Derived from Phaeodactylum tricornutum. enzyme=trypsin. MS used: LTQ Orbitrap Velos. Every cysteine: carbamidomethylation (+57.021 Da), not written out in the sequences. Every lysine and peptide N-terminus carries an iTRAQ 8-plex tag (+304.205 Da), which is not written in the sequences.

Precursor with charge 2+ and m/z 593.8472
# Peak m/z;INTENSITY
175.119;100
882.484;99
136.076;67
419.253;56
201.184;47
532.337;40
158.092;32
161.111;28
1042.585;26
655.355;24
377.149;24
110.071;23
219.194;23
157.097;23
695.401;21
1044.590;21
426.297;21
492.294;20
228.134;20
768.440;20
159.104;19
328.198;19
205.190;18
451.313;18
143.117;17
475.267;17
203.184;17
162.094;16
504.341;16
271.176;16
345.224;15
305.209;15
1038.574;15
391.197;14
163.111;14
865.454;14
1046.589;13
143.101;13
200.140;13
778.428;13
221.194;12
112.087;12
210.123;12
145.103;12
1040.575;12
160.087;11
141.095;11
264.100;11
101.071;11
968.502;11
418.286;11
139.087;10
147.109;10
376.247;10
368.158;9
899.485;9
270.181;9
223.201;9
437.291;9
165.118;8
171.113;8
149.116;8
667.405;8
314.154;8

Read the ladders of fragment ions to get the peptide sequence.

The 2+ precursor ion, m/z 593.8472, has neutral mass 1185.680 Da.

y-ion ladder, read starting at the C-terminus, from H2O plus a proton (19.018):
y1 175.119: +156.101 = R
y3 345.224: +170.105 = a gap consistent with A + V, or G + L/I
y4 492.294: +147.070 = F
y5 655.355: +163.061 = Y
y6 768.440: +113.085 = L/I
MH+ minus the last y ion: 418.25 = N with the terminal +304.21

In the b series, reading runs from the N-terminus and begins at a proton (1.007):
b1 419.253: +418.246 = N with the terminal +304.21
b2 532.337: +113.084 = L/I
b3 695.401: +163.064 = Y
b5 899.485: +204.084 = a gap consistent with F + G
What remains between the final b ion and the whole peptide (MH+, less water)? 269.19 = a gap consistent with L/I + R

Between the cleavages of b 899.485 and y 345.224, by the precursor mass: 57.01 = G
Between the cleavages of b 899.485 and y 175.119, by the precursor mass: 113.09 = L/I

The peptide assignment is NLYFGIR, for which the calculated mass is 1185.681 Da. The masses do not tell L from I, so that choice is not read from the ladders.

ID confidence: 99%
Assigned peaks: 175.119 (y(1)), 136.076 (imm. Y), 419.253 (b(1)), 532.337 (b(2)), 158.092 (y(1)-17), 655.355 (y(5)), 695.401 (b(3)), 492.294 (y(4)), 768.440 (y(6)), 328.198 (y(3)-17), 475.267 (y(4)-17), 504.341 (a(2)), 271.176 (y(2)-17), 345.224 (y(3)), 112.087 (imm. R-17), 368.158 (internal YFG), 899.485 (b(5)), 667.405 (a(3))